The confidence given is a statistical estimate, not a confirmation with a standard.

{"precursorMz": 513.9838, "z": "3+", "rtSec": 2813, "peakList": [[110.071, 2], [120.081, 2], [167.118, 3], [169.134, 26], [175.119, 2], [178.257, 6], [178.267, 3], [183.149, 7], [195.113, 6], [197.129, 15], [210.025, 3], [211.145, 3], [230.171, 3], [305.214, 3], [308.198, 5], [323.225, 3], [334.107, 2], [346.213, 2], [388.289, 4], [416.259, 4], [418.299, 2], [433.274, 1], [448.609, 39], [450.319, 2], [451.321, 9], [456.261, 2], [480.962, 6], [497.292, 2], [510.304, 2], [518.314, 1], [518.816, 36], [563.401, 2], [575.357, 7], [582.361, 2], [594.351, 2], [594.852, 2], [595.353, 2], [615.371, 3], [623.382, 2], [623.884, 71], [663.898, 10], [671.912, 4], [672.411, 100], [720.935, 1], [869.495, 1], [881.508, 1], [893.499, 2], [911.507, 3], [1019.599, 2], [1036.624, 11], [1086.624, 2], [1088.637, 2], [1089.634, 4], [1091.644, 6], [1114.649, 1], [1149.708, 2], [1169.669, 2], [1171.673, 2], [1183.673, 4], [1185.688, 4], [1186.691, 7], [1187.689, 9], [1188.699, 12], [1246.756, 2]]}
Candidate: VPPPLPQFGRK[+304.2071]
Assignment confidence: near certain
PTMs: a TMTpro tag on K11
Error: +2.5 ppm
Backbone bonds with an ion: 6 of 10
Protein match: Creatine kinase S-type, mitochondrial (Ckmt2, Q6P8J7)
Assigned peaks: 120.08 imm(F) | 167.12 PP-CO internal | 169.13 a2 | 183.15 PL-CO internal | 195.11 PP internal | 197.13 b2 | 211.15 PL internal | 305.21 intact tag | 308.20 PPL internal | 416.26 y8³⁺ | 448.61 y9³⁺ | 451.32 y1 | 480.96 y10³⁺ | 510.30 y6-NH3²⁺ | 518.82 y6²⁺ | 575.36 y7²⁺ | 615.37 y8-NH3²⁺ | 623.88 y8²⁺ | 663.90 y9-NH3²⁺ | 672.41 y9²⁺ | 720.94 y10²⁺ | 1019.60 y6-NH3 | 1036.62 y6 | 1149.71 y7 | 1246.76 y8

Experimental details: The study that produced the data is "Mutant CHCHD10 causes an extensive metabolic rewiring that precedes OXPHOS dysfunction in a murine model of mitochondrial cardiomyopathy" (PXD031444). The origin of the sample is Mus musculus. Experimental condition: material: heart. The protease here was trypsin. Fragment spectra were generated by HCD and measured on Orbitrap Fusion Lumos.